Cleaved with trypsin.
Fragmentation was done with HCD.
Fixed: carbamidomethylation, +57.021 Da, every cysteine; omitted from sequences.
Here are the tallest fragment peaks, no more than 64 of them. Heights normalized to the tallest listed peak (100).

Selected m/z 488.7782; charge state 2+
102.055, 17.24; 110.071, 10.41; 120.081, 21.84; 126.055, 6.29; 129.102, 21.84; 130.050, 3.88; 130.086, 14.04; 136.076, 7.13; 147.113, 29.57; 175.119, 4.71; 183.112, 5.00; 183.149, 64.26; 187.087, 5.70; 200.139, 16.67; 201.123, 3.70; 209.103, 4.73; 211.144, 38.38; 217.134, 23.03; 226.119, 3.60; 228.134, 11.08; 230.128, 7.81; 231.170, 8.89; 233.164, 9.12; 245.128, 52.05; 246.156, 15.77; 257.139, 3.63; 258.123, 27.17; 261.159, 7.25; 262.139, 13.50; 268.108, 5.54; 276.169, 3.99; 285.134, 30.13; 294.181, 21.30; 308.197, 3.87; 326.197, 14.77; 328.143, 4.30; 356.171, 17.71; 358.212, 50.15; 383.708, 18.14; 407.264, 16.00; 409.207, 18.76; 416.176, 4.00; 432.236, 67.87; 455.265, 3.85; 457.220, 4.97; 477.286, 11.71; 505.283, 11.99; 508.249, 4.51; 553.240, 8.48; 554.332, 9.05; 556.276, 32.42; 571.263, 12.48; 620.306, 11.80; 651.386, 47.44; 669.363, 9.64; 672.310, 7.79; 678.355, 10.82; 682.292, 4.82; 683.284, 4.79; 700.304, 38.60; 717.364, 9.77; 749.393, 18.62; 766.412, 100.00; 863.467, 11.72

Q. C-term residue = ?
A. K = lysine.

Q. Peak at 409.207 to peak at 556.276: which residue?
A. gap=147.069; residue=phenylalanine (F); residue mass=147.068

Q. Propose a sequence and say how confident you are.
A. LPPIFFDK
Est. probability: 0.99

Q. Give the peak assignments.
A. immonium F = 120.081, y1-H2O = 129.102, y1-NH3 = 130.086, y1 = 147.113, a2 = 183.149, b2 = 211.144, int IF-CO = 233.164, int IF = 261.159, y2 = 262.139, b3 = 308.197, int PIF = 358.212, y6^2 = 383.708, y3 = 409.207, y7^2 = 432.236, int PPIF = 455.265, int PIFF = 505.283, y4 = 556.276, int PIFFD = 620.306, y5 = 669.363, int PPIFFD = 717.364, y6-NH3 = 749.393, y6 = 766.412, y7 = 863.467

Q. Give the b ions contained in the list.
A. b2 and b3.

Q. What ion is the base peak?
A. The peak at m/z 766.412 is y6: the last 6 residues (PIFFDK), charge 1+.

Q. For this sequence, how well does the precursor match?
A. The theoretical value, m/z 488.7788, yields a relative error of -1.1 ppm.

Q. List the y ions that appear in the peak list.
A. y1, y2, y3, y4, y5, y6 and y7.